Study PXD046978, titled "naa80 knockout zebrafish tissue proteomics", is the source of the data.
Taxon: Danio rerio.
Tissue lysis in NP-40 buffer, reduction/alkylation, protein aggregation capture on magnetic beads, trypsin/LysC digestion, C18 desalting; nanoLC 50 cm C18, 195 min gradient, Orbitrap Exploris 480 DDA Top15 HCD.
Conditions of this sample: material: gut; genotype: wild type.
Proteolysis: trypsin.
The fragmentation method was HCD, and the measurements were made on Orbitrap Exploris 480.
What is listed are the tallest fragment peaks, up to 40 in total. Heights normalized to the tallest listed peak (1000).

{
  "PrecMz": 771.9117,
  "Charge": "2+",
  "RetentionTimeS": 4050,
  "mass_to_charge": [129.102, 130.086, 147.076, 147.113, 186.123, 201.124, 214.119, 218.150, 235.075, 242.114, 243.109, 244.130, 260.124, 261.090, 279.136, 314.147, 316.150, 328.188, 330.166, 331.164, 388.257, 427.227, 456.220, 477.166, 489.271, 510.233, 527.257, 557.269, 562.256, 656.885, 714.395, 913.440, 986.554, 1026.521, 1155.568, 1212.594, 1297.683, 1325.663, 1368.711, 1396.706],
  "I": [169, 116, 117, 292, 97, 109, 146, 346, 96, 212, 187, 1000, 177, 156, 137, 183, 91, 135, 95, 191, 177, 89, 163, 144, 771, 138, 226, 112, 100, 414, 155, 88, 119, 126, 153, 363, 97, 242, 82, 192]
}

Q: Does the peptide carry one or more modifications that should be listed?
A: No, none to report.

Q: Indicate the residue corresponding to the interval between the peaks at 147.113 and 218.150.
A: The peaks are 71.037 apart, matching alanine (A) with residue mass 71.037.

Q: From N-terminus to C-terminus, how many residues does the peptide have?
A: 15 residues.

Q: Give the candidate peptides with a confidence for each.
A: DDGIRPGTTLEGLAK
Certainty: 0.99
Alternatives: -

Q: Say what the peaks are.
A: 129.102 y1-H2O, 130.086 y1-NH3, 147.113 y1, 201.124 y2-NH3, 218.150 y2, 242.114 internal-GTT-H2O, 260.124 internal-GTT, 388.257 y4, 557.269 b5, 656.885 y13²⁺, 714.395 y14²⁺, 913.440 b9, 986.554 y10, 1026.521 b10, 1155.568 b11, 1212.594 b12, 1297.683 a13, 1325.663 b13, 1368.711 a14, 1396.706 b14